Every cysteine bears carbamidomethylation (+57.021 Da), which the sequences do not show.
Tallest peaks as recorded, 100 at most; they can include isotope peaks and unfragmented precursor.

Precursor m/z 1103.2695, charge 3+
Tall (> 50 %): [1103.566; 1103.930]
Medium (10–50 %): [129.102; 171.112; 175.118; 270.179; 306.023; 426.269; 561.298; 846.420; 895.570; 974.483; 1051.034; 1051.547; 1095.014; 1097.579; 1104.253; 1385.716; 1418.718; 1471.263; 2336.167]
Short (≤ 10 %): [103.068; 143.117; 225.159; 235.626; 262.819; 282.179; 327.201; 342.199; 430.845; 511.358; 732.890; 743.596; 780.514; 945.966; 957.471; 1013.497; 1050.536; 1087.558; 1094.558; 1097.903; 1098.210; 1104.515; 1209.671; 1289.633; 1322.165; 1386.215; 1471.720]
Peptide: GIVVGIKLDQGGAPLAGTNKETTIQGLDGLSER
How sure: 0.90
Not ruled out: n/a
PTMs: none
Calculated mass: 3306.7783 Da
Precursor mass error: +2.5 ppm
Bonds covered: 12 of 32
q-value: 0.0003
Residues the ladder does not order: G1-I2, V4-G5, I6-L8, Q10-A13, P14-K20, E21-T23, G26-D28, G29-E32
Ion assignments: y5 561.298 | b3 270.179 | y9 974.483 | y8 846.420 | y1 175.118 | precursor-NH3^3 1097.579 | b5 426.269 | y13 1418.718 | b9 895.570 | b2 171.112 | a2 143.117 | b8 780.514 | y10 1087.558 | y20^2 1050.536 | APL internal 282.179 | y9-NH3 957.471

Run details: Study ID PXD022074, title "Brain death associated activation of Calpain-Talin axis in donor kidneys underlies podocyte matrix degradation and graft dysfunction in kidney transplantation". The sample was sourced from Homo sapiens. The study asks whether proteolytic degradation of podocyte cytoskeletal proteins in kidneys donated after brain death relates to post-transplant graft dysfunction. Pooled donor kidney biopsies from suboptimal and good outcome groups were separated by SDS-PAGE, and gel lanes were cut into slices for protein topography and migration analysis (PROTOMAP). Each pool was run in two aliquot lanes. Sample conditions: run type: fraction series; material: kidney cortex biopsy, pooled; fraction: gel slice 15. Digest: trypsin. For these measurements the instrument was Q Exactive HF.